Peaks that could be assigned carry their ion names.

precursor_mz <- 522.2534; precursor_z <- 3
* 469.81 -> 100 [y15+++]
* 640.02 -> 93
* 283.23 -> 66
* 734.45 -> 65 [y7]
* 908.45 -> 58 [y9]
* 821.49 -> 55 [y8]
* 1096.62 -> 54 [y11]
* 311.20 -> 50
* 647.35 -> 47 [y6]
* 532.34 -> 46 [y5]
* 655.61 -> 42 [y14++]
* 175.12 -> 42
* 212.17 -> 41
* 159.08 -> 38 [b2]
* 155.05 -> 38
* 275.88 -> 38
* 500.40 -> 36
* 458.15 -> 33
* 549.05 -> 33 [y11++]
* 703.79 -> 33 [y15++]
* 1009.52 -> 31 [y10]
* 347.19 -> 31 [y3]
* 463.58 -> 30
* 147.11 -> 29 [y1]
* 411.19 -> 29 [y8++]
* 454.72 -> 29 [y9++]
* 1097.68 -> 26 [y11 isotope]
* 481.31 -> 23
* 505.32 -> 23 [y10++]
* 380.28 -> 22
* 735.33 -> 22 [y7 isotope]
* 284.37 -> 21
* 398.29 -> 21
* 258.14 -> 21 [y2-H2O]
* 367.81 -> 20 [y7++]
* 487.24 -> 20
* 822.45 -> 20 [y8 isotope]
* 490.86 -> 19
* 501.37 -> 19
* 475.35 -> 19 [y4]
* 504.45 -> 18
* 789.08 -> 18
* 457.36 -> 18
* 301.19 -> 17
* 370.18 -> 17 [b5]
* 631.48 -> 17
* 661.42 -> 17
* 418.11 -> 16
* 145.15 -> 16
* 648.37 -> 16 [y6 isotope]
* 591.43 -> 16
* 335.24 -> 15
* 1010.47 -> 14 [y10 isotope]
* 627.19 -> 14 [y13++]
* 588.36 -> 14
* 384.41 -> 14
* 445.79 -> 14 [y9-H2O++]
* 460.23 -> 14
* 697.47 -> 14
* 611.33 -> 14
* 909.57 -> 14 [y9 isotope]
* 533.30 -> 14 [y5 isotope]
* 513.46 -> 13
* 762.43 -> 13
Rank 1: ASPGGVSTSSSDGKAEK
How sure: confident, 99%
Alternative assignments: -
Chemical formula: C62H105N19O28
Monoisotopic mass: 1563.7376 Da
Error: +0.5 ppm
Matched intensity: 53%
Backbone bonds with an ion: 14 of 16
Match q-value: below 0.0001
Source protein: Atrophin-1 (Atn1, O35126)
Protein positions: 33-49

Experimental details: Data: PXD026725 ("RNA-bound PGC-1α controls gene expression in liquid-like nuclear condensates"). Biological source: Mus musculus. The sample was digested using trypsin. The fragment scans are low resolution (about ±0.5 m/z).